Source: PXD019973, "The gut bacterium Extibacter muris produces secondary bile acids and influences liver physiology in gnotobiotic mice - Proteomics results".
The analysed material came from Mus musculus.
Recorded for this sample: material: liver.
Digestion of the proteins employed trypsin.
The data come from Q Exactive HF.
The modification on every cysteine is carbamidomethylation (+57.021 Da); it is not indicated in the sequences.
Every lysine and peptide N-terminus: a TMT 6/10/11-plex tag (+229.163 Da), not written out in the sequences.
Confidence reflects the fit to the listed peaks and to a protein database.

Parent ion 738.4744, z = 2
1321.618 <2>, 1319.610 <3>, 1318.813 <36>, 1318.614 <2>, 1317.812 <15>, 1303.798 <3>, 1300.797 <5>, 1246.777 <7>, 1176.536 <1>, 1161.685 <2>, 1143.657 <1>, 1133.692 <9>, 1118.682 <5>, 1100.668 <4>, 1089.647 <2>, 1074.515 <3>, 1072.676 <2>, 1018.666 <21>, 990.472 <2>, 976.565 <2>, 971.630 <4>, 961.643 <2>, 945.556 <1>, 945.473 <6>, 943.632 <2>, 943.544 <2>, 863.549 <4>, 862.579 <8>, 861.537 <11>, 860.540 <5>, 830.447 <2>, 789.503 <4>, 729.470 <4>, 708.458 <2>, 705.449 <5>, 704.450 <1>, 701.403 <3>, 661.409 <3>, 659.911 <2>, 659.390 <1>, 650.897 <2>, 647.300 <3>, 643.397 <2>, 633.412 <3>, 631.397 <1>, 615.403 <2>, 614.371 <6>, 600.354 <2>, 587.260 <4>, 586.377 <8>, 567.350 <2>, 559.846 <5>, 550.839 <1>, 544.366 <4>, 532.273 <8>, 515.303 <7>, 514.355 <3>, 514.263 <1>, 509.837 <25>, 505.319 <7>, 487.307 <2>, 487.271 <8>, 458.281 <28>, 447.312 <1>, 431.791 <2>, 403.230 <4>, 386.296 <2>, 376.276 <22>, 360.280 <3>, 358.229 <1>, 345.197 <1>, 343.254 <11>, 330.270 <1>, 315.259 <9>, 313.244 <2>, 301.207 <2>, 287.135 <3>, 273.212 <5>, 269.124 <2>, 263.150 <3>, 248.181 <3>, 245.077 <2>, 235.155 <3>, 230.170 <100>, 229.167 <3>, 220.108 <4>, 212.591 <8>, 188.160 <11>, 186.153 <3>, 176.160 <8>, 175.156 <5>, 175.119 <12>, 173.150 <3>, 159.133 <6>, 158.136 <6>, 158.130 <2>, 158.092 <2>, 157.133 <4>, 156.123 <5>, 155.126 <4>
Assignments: 230.17 [whole tag], 315.26 [a1], 343.25 [b1], 376.28 [y1], 458.28 [b2], 487.31 [a3], 505.32 [y2], 509.84 [y5++], 514.36 [int GVK], 515.30 [b3], 550.84 [b6++], 567.35 [y6++], 586.38 [a4], 614.37 [b4], 643.40 [int GVKE], 729.47 [p-H2O++], 862.58 [y3], 943.63 [y4-H2O], 961.64 [y4], 971.63 [b5], 1018.67 [y5], 1072.68 [a6], 1100.67 [b6], 1133.69 [y6]
Best candidate: LDGVKEK
How sure: 99%
Also possible: none in contention
Formula: C58[13C]12H121N12[15N]3O18
Monoisotopic mass: 1474.9328 Da
Intensity explained: 48%
Backbone bonds with an ion: 6 of 6
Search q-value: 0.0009
Species: Mus musculus